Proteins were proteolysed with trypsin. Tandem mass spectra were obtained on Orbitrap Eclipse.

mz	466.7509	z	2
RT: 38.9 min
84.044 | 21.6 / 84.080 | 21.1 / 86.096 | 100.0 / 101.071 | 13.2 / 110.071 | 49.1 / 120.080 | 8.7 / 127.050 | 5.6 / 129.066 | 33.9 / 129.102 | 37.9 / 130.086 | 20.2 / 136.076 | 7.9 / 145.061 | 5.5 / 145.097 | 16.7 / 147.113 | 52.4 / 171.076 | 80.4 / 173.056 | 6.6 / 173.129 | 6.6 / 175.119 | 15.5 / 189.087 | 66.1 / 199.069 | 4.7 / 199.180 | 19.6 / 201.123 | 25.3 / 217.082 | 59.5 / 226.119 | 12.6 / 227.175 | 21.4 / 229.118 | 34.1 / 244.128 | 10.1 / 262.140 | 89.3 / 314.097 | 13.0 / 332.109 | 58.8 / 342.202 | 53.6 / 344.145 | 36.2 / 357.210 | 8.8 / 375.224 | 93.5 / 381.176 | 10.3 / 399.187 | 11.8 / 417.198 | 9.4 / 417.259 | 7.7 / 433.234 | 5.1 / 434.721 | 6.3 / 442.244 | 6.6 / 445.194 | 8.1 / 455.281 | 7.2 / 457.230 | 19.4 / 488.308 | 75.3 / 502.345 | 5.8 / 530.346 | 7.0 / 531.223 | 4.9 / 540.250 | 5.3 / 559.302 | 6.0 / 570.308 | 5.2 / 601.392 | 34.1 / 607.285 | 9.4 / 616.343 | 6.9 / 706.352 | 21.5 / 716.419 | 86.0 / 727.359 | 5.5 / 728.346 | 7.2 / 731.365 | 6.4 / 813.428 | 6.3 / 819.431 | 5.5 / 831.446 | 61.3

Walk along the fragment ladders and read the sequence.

A neutral mass of 931.487 Da follows from the precursor at m/z 466.7509 with charge 2+.

Reading from the C-terminal end, the y series starts at water plus a proton (19.018):
y1 147.113: +128.095 = K
y2 262.140: +115.027 = D
y3 375.224: +113.084 = L/I
y4 488.308: +113.084 = L/I
y5 601.392: +113.084 = L/I
y6 716.419: +115.027 = D
y7 831.446: +115.027 = D
Delta mass, final y ion to intact peptide (MH+): 101.05 = T

From the N-terminus, the b series, with one proton (1.007) as its origin:
b2 217.082: +216.075 = possibly D + T, or E + S (order not shown)
b3 332.109: +115.027 = D
b4 445.194: +113.085 = L/I

For the matched peptide, TDDIILDK, the calculated mass is 931.486 Da. Note that the steps do not separate L from I.

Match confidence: 99%
What each peak is: 84.080 [imm(K-NH3)], 86.096 [imm(L/I)], 129.102 [y(1)-H2O], 130.086 [y(1)-NH3], 147.113 [y(1)], 189.087 [a(2)], 199.069 [b(2)-H2O], 199.180 [internal II-CO], 201.123 [internal DI-CO], 217.082 [b(2)], 227.175 [internal II], 229.118 [internal DI], 244.128 [y(2)-H2O], 262.140 [y(2)], 314.097 [b(3)-H2O], 332.109 [b(3)], 342.202 [internal DII], 344.145 [internal DDI], 357.210 [y(3)-H2O], 375.224 [y(3)], 417.198 [a(4)], 445.194 [b(4)], 457.230 [internal DDII], 488.308 [y(4)], 601.392 [y(5)], 716.419 [y(6)], 813.428 [y(7)-H2O], 831.446 [y(7)]